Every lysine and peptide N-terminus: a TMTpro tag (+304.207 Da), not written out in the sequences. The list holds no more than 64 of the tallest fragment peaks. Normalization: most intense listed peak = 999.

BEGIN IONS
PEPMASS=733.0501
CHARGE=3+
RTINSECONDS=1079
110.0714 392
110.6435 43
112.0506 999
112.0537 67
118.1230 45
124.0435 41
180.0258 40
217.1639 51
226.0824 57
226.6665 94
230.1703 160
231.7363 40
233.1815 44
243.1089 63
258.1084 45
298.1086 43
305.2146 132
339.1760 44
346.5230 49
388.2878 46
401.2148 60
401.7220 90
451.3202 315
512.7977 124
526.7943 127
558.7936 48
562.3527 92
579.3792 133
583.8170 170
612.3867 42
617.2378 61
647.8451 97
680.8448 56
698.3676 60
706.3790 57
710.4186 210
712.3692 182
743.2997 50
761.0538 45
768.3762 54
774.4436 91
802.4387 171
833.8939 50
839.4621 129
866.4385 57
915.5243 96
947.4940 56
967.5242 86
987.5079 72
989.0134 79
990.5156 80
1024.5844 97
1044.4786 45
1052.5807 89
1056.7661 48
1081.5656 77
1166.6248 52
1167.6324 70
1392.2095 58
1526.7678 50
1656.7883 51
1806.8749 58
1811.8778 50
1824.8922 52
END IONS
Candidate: RM(ox)EELHNQEMQK
Match probability: 0.99
Modifications: oxidation on M2
Precursor mass error: +0.4 ppm
Intensity explained: 34%
Bond coverage: 7 of 11
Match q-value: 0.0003
Taxon: Homo sapiens
Order taken from the database: R1-E4, L5-H6
Matched peaks:
  110.0714 Imm-H
  305.2146 whole tag
  451.3202 y_1
  558.7936 b_6^2
  562.3527 y_2-NH3
  579.3792 y_2
  710.4186 y_3
  802.4387 b_4-CH4SO
  839.4621 y_4
  866.4385 b_4
  915.5243 b_5-CH4SO
  967.5242 y_5
  1052.5807 b_6-CH4SO
  1081.5656 y_6
  1166.6248 b_7-CH4SO
  1167.6324 b_7-CH4SO isotope

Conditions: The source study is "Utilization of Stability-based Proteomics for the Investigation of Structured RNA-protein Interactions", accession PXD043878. Sampled organism(s): Homo sapiens. Enzyme: trypsin. Mass spectrometer Orbitrap Exploris 480, fragmentation HCD.